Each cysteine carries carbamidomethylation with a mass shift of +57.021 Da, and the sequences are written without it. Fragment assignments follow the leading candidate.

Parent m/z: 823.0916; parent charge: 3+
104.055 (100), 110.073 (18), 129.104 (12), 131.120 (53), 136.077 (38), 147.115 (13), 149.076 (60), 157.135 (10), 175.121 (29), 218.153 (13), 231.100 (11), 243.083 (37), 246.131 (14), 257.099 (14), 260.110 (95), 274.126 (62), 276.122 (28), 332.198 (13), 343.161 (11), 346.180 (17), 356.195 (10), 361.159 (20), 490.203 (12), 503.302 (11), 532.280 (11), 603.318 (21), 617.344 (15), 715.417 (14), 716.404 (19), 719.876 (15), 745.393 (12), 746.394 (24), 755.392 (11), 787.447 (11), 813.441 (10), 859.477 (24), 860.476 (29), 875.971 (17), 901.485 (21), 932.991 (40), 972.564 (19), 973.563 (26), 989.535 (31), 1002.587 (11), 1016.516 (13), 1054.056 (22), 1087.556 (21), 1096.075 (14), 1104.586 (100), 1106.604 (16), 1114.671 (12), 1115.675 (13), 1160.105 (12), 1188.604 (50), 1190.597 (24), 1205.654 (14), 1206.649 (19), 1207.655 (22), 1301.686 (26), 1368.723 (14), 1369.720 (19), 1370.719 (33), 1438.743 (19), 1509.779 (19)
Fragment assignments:
104.055	immonium M
110.073	immonium H
175.121	y1
231.100	internal TE
243.083	b2-NH3
260.110	b2
356.195	internal INGA
361.159	b3
490.203	b4
532.280	y4
603.318	y5
716.404	y6
719.876	y13++
746.394	y14-H2O++
755.392	y14++
787.447	y7
875.971	y17++
901.485	y8
932.991	y18++
989.535	y19++
1016.516	y9
1054.056	y20++
1087.556	y10
1096.075	y21-NH3++
1104.586	y21++
1160.105	y22-NH3++
1188.604	y11
1301.686	y12
1438.743	y13
1509.779	y14
Best match: MQTEINGAIAHLTADNALAEIDR
Assignment confidence: firm
PTMs: none | Calculated mass: 2466.2173 Da | Error: +14.5 ppm | Matched intensity: 54% | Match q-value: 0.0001 | Source protein: Alpha-keto-acid decarboxylase (RAK27_02495, A0AAW9JPW6) | Residues: 126-148 | Taxon: Carnobacterium maltaromaticum | Measured neutral mass: 2466.253 Da

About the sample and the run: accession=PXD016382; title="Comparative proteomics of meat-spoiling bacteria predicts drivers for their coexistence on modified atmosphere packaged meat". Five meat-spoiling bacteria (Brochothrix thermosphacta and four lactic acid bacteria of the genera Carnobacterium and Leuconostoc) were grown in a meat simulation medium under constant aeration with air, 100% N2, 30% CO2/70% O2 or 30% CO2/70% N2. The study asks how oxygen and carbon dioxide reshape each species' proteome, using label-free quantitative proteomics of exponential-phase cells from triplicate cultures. Experimental condition: material: bacterial cells; medium: meat simulation medium; time: exponential growth phase. Digestion enzyme: trypsin. Run on Q Exactive HF-X, fragmented with HCD.